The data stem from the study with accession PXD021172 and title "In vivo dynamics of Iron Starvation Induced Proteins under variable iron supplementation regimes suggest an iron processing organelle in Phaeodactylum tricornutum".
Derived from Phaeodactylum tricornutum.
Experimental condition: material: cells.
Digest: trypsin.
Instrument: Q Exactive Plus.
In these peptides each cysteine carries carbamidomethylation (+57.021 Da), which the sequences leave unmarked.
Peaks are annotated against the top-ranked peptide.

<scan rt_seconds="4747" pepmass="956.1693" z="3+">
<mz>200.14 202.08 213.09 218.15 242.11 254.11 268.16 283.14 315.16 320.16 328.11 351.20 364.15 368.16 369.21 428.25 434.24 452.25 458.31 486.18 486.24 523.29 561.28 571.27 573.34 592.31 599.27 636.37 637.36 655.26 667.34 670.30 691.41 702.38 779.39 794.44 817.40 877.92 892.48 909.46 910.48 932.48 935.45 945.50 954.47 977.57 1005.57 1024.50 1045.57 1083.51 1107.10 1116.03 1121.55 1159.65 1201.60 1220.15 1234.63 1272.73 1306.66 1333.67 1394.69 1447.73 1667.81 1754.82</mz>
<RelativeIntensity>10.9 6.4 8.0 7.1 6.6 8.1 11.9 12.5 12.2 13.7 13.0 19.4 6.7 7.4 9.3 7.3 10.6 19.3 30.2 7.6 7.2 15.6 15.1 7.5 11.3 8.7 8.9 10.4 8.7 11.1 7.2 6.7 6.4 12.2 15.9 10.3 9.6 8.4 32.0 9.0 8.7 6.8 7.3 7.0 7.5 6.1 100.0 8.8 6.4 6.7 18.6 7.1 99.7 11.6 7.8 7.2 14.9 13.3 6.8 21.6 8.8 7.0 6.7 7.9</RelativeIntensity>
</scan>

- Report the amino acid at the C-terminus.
  The residue is lysine (K).

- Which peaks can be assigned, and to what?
  1005.57 b9, 1121.55 y11, 892.48 b8, 452.25 y4, 779.39 b7, 523.29 y5, 561.28 y11(2+), 1234.63 y12, 1272.73 b12, 328.11 int(PDD), 315.16 b3, 268.16 int(LPG), 1159.65 b11, 200.14 y2-H2O, 434.24 y4-H2O, 636.37 y6, 794.44 y8, 369.21 int(PGLT), 909.46 y9, 599.27 int(PDDSAL), 1024.50 y10, 213.09 int(PD), 486.18 int(PDDSA), 428.25 b4, 1220.15 y24(2+), 218.15 y2, 202.08 b2, 977.57 a9

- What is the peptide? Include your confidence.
  NSLLVDHLLPGLTTSALPDDSALASFAK - 0.90

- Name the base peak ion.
  The peak at m/z 1005.57 is b9: the first 9 residues (NSLLVDHLL), charge 1+.

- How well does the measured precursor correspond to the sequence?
  m/z calculated: 956.1781. Resulting error: -9.2 ppm.